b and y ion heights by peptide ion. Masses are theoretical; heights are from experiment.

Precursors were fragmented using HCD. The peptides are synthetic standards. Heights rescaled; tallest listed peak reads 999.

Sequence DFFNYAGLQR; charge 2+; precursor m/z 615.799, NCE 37
• [175.119,346] = y1
• [263.103,555] = b2
• [303.178,139] = y2
• [354.195,3] = y6++
• [410.171,79] = b3
• [416.262,82] = y3
• [473.283,778] = y4
• [524.214,27] = b4
• [544.320,999] = y5
• [687.277,27] = b5
• [707.383,685] = y6
• [821.426,729] = y7
• [968.495,395] = y8

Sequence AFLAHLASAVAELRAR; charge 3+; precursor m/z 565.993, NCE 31
• [175.119,114] = y1
• [219.113,328] = b2
• [258.174,127] = y4++
• [332.197,211] = b3
• [403.234,38] = b4
• [486.783,115] = y9++
• [522.301,562] = y10++
• [540.293,95] = b5
• [578.844,765] = y11++
• [647.373,951] = y12++
• [682.891,999] = y13++
• [739.434,702] = y14++
• [812.968,74] = y15++
• [1043.596,21] = y10

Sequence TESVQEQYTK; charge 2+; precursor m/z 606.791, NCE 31
• [147.113,87] = y1
• [231.098,674] = b2
• [248.160,109] = y2
• [318.130,208] = b3
• [398.695,33] = y6++
• [411.224,136] = y3
• [417.198,20] = b4
• [448.230,35] = y7++
• [491.746,10] = y8++
• [539.282,114] = y4
• [545.257,13] = b5
• [556.267,12] = y9++
• [668.325,229] = y5
• [674.299,11] = b6
• [796.384,424] = y6
• [895.452,197] = y7
• [982.484,999] = y8
• [1111.527,32] = y9

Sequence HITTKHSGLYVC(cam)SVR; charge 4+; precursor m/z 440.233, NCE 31
• [126.079,3] = b2++
• [175.119,187] = y1
• [181.113,10] = y3++
• [240.138,19] = b6+++
• [251.150,310] = b2
• [261.129,107] = y4++
• [274.187,65] = y2
• [310.663,23] = y5++
• [352.198,20] = b3
• [361.219,460] = y3
• [403.219,10] = b7++
• [413.228,20] = b11+++
• [431.730,60] = b8++
• [453.246,9] = b4
• [488.272,268] = b9++
• [521.250,999] = y4
• [569.804,498] = b10++
• [581.341,12] = b5
• [619.338,77] = b11++
• [620.318,162] = y5
• [783.382,15] = y6

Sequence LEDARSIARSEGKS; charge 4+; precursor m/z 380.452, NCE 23
• [106.050,30] = y1
• [243.134,37] = b2
• [291.166,11] = y3
• [293.153,2] = b5++
• [338.189,2] = b9+++
• [358.161,20] = b3
• [367.693,6] = y7++
• [387.883,209] = y11+++
• [410.214,11] = b11+++
• [424.235,6] = y8++
• [426.225,451] = y12+++
• [467.751,8] = y9++
• [469.239,999] = y13+++
• [471.920,4] = b13+++
• [581.320,8] = y11++
• [614.818,12] = b11++
• [643.328,6] = b12++

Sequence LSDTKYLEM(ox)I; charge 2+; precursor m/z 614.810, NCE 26
• [132.102,150] = y1
• [201.123,699] = b2
• [279.137,755] = y2
• [316.150,129] = b3
• [408.180,207] = y3
• [417.198,150] = b4
• [475.745,119] = b8++
• [521.264,80] = y4
• [545.293,107] = b5
• [549.263,559] = b9++
• [558.268,40] = y9++
• [684.327,167] = y5
• [708.356,204] = b6
• [812.422,222] = y6
• [821.440,354] = b7
• [913.470,337] = y7
• [950.483,702] = b8
• [1028.497,999] = y8
• [1097.518,520] = b9
• [1115.529,944] = y9

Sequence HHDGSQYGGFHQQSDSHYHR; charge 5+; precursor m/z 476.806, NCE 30
• [138.066,16] = b2++
• [175.119,245] = y1
• [195.580,148] = b3++
• [224.090,230] = b4++
• [267.606,129] = b5++
• [275.125,288] = b2
• [306.654,149] = y4++
• [312.178,163] = y2
• [331.636,118] = b6++
• [350.170,462] = y5++
• [390.152,73] = b3
• [407.683,24] = y6++
• [432.194,229] = y10+++
• [447.173,150] = b4
• [451.190,93] = b12+++
• [451.199,93] = y7++
• [475.241,396] = y3
• [481.217,93] = y11+++
• [500.224,120] = y12+++
• [515.228,66] = y8++
• [519.231,999] = y13+++
• [534.206,132] = b5
• [573.585,472] = y14+++
• [579.258,98] = y9++
• [612.300,88] = y4
• [647.787,226] = y10++
• [662.264,224] = b6
• [690.281,19] = b18+++
• [699.332,72] = y5
• [749.832,30] = y12++
• [778.343,173] = y13++
• [814.359,58] = y6
• [901.391,67] = y7

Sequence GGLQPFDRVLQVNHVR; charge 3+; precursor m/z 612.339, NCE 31
• [115.050,4] = b2
• [175.119,54] = y1
• [228.134,90] = b3
• [356.193,24] = b4
• [525.289,30] = y4
• [560.839,33] = y9++
• [618.352,12] = y10++
• [624.358,9] = y5
• [691.886,27] = y11++
• [740.413,999] = y12++
• [752.416,25] = y6
• [804.442,79] = y13++